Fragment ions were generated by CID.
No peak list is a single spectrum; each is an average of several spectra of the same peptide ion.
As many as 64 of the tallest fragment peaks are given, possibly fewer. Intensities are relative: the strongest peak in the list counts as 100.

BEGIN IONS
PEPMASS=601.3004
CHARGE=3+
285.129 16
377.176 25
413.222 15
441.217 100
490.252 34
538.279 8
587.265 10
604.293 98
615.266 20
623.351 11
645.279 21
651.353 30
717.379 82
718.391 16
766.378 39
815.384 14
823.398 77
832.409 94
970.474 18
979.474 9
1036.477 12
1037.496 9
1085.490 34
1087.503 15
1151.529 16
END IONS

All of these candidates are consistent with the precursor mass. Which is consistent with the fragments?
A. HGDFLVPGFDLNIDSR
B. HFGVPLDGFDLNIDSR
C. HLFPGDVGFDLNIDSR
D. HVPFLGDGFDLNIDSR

B, that is, HFGVPLDGFDLNIDSR.

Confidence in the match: 0.99
Marked peaks:
b2	285.129
y3	377.176
a4	413.222
b4	441.217
y4	490.252
b5	538.279
y5-NH3	587.265
y5	604.293
a6	623.351
internal-PLDGFD	645.279
b6	651.353
y6	717.379
y6+i	718.391
b7	766.378
y7-NH3	815.384
b8	823.398
y7	832.409
b9	970.474
y8	979.474
y9	1036.477
y9+i	1037.496
b10	1085.490
y10	1151.529